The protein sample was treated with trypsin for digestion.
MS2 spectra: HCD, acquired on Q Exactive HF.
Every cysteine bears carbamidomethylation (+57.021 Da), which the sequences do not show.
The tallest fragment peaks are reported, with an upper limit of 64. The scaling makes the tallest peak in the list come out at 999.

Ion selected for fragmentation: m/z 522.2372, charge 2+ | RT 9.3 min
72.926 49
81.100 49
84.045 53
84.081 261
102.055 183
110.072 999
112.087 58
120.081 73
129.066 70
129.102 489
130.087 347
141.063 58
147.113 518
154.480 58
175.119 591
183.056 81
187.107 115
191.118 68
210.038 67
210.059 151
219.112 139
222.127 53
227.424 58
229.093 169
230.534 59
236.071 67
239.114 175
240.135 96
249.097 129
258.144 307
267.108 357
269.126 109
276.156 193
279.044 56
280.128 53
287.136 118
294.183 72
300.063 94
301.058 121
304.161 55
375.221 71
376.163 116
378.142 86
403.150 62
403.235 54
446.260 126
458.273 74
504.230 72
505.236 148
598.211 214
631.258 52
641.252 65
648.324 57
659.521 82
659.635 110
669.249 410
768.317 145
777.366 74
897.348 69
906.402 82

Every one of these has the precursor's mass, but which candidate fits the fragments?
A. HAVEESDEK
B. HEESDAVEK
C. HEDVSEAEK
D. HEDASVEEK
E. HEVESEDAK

B; HEESDAVEK. How many b and y ions match? 6 for A, 12 for B, 7 for C, 7 for D and 5 for E.

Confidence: firm, 99%
Peak identities: 84.045: E-H2O immonium | 84.081: K-NH3 immonium | 102.055: E immonium | 110.072: H immonium | 129.102: y1-H2O | 130.087: y1-NH3 | 147.113: y1 | 239.114: a2 | 249.097: b2-H2O | 258.144: y2-H2O | 267.108: b2 | 276.156: y2 | 375.221: y3 | 378.142: b3-H2O | 446.260: y4 | 598.211: b5 | 641.252: a6 | 648.324: y6 | 669.249: b6 | 768.317: b7 | 777.366: y7 | 897.348: b8 | 906.402: y8